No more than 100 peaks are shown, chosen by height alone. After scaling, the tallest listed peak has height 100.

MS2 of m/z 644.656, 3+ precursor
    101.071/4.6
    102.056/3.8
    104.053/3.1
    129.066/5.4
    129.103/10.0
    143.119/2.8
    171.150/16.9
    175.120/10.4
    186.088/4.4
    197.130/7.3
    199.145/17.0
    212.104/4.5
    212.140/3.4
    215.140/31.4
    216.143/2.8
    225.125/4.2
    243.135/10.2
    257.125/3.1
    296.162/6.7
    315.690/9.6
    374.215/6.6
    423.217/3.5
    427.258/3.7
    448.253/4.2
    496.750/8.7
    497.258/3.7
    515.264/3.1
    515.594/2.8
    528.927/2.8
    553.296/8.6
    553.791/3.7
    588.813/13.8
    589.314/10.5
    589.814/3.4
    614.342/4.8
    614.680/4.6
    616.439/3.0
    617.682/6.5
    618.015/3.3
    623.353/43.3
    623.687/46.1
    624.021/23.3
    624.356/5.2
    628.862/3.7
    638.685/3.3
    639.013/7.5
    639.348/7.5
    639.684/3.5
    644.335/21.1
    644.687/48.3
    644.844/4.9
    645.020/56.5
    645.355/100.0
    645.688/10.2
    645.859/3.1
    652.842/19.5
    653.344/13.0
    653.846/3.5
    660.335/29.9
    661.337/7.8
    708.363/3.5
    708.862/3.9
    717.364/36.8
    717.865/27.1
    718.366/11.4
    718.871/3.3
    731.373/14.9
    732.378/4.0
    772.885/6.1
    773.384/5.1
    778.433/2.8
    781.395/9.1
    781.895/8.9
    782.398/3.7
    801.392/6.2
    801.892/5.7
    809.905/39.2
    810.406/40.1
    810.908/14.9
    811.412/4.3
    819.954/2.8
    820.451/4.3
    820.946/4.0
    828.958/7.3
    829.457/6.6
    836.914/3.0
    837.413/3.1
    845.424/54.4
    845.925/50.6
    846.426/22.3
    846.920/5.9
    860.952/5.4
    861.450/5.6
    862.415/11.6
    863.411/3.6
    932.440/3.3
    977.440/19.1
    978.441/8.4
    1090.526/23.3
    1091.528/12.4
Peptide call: ELAGQEQALFAERDQAR, probability 90%
PTMs: none | Elemental formula: C81H130N26O29 | Bond coverage: 11 of 16 | Protein: Efflux RND transporter periplasmic adaptor subunit (C3Y92_00855, A0A4P6HV55) | Measured neutral mass: 1930.946 Da
Fragment assignments: 175.120 (y1 +R); 374.215 (y3 +QA); 845.424 (y7); 423.217 (y7^2+); 496.750 (y8^2+ +F); 553.296 (y9^2+ +L); 588.813 (y10^2+ +A); 652.842 (y11^2+ +Q); 717.364 (y12^2+ +E); 781.395 (y13^2+ +Q); 809.905 (y14^2+ +G); 243.135 (b2 +EL); 708.363 (y12-18^2+); 772.885 (y13-17^2+); 801.392 (y14-17^2+); 836.914 (y15-17^2+); 225.125 (b2-18); 296.162 (b3-18); 102.056 (a1); 215.140 (a2); 129.066 (int AG); 186.088 (int GQ); 257.125 (int AGQ); 101.071 (immonium Q); 216.143 (a2 13C); 589.314 (y10^2+ 13C); 589.814 (y10^2+ 13C2); 653.344 (y11^2+ 13C); 653.846 (y11^2+ 13C2); 708.862 (y12-18^2+ 13C); 717.865 (y12^2+ 13C); 718.366 (y12^2+ 13C2); 718.871 (y12^2+ 13C3); 773.384 (y13-17^2+ 13C); 781.895 (y13^2+ 13C); 782.398 (y13^2+ 13C2); 801.892 (y14-17^2+ 13C); 810.406 (y14^2+ 13C); 810.908 (y14^2+ 13C2); 811.412 (y14^2+ 13C3); 837.413 (y15-17^2+ 13C); 846.426 (y7 13C)

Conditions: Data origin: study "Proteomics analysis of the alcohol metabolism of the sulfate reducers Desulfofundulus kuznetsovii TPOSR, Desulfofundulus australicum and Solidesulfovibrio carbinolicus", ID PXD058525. Conditions of this sample: material: cells; genotype: wild type; treatment: electron donor: methanol; dose: 20 mM; medium: sulfate basal medium with cobalt and vitamin B12; time: mid-exponential phase. The enzyme used for digestion was trypsin. Fragmentation: HCD; instrument: Orbitrap Exploris 480.